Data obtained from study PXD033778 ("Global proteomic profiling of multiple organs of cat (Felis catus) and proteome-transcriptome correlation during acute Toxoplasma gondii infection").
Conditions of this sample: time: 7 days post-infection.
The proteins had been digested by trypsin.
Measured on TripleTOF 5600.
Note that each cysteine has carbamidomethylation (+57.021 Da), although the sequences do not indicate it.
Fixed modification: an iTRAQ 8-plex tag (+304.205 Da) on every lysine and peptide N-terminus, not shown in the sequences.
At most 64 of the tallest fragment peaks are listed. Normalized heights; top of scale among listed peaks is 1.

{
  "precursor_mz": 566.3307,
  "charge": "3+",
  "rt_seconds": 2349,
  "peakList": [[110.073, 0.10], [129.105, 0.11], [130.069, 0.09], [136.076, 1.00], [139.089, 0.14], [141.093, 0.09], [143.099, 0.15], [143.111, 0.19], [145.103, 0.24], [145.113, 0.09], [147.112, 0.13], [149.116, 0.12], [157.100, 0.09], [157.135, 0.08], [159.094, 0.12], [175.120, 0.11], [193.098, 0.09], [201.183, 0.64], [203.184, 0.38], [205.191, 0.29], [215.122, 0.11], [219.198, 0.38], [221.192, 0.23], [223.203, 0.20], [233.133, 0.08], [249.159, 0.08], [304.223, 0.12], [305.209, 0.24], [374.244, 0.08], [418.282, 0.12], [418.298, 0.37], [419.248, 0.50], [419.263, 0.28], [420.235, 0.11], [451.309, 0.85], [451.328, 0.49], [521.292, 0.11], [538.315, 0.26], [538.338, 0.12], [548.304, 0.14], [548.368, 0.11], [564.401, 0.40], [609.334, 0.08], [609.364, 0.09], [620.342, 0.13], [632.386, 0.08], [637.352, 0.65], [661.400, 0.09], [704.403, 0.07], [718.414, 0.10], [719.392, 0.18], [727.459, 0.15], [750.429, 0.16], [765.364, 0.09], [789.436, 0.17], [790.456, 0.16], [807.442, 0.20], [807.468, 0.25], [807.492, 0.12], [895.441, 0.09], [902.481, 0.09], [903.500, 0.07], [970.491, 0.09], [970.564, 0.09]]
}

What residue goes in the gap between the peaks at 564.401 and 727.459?
The gap equals 163.058 and corresponds to tyrosine (Y), which has a residue mass of 163.063.

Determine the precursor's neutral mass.
Subtract 1.00728 from the m/z and multiply the result by 3: 1695.970 Da.

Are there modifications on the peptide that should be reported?
Nope.

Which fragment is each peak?
564.401 = y2 +LK, 727.459 = y3 +Y, 419.263 = b1 +N, 637.352 = b3 +FA, 807.468 = b5 +IG, 548.304 = b2-H2O, 620.342 = b3-NH3, 538.338 = a2, 609.364 = a3, 136.076 = immonium Y

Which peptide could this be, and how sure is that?
NFAIGYYLK (very high)